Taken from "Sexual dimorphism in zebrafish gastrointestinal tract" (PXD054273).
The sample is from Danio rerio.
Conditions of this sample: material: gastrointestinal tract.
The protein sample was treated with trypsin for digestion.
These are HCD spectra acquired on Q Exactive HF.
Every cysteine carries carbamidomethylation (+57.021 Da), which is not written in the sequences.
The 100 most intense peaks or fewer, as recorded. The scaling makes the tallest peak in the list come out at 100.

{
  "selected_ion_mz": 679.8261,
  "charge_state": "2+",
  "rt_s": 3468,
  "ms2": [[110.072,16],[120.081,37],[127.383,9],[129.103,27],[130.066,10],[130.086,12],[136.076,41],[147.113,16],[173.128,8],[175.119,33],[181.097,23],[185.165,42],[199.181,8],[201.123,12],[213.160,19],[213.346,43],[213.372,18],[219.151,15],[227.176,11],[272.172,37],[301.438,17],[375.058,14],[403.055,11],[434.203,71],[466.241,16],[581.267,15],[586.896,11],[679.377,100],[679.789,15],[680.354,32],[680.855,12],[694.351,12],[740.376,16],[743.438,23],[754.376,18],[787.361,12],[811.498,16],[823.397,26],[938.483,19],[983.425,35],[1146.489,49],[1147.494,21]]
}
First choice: LVYCEIDSFGR (prob. 99%)
Calculated mass: 1357.6336 Da
Mass error: +2.9 ppm
Bonds covered: 7 of 10
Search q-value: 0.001
From protein: Fgg protein (fgg, Q7ZVG7)
Order not shown by the fragments: L1-V2, S8-G10
Peak identities: 175.119 is y(1); 466.241 is y(4); 581.267 is y(5); 694.351 is y(6); 823.397 is y(7); 983.425 is y(8); 1146.489 is y(9); 213.160 is b(2); 185.165 is a(2); 120.081 is Imm-F; 136.076 is Imm-Y; 1147.494 is y(9) isotope